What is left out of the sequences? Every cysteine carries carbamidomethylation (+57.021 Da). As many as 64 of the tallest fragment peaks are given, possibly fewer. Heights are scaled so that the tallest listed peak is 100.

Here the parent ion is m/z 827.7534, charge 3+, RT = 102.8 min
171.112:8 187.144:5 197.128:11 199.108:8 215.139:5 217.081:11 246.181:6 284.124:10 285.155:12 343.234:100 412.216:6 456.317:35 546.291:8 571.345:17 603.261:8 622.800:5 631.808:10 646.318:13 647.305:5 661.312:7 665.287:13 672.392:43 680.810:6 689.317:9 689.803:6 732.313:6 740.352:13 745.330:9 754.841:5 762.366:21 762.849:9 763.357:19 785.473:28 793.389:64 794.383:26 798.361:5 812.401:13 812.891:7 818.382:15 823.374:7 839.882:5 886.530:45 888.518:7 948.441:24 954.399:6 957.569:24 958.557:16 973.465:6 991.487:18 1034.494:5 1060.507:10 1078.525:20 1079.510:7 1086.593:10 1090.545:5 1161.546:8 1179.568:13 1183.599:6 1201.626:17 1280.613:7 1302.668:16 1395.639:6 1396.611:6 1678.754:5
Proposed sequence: KPGESFFPTSTTDEATLTDIPVK
Estimated probability: 99%
Matched intensity: 70%
Bonds covered: 16 of 22
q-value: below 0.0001
Measured neutral mass: 2480.238 Da
Ion assignments: y(2) at 246.181, y(3) at 343.234, y(4) at 456.317, y(5) at 571.345, y(6) at 672.392, y(7) at 785.473, y(8) at 886.530, y(9) at 957.569, y(10) at 1086.593, y(11) at 1201.626, y(12) at 1302.668, b(4) at 412.216, b(6) at 646.318, b(7) at 793.389, b(9) at 991.487, b(10) at 1078.525, b(11) at 1179.568, b(12) at 1280.613, b(13) at 1395.639, b(14) 2+ at 762.849, b(15) 2+ at 798.361, y(11)-H2O at 1183.599, b(9)-H2O at 973.465, b(10)-H2O at 1060.507, b(11)-H2O at 1161.546, b(12)-H2O 2+ at 631.808, b(13)-H2O 2+ at 689.317, b(13)-NH3 2+ at 689.803, b(16)-H2O at 1678.754, b(16)-H2O 2+ at 839.882, internal-PT-CO at 171.112, internal-TL-CO at 187.144, internal-PV at 197.128, internal-PT at 199.108, internal-TL at 215.139, internal-ES at 217.081, internal-PGE at 284.124, internal-PTSTTD at 603.261

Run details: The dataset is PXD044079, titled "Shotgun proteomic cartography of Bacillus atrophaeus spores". Species sampled: Bacillus atrophaeus ATCC 9372. Shotgun proteomics was used to catalogue the proteome of Bacillus atrophaeus spores, a biological indicator used to test decontamination procedures. Four spore protein samples were analysed. The sample: strain: ATCC 9372; material: spores; extract: SDS-PAGE single band, trypsin digest. Enzyme used for proteolysis: trypsin. Spectrometer: Q Exactive HF.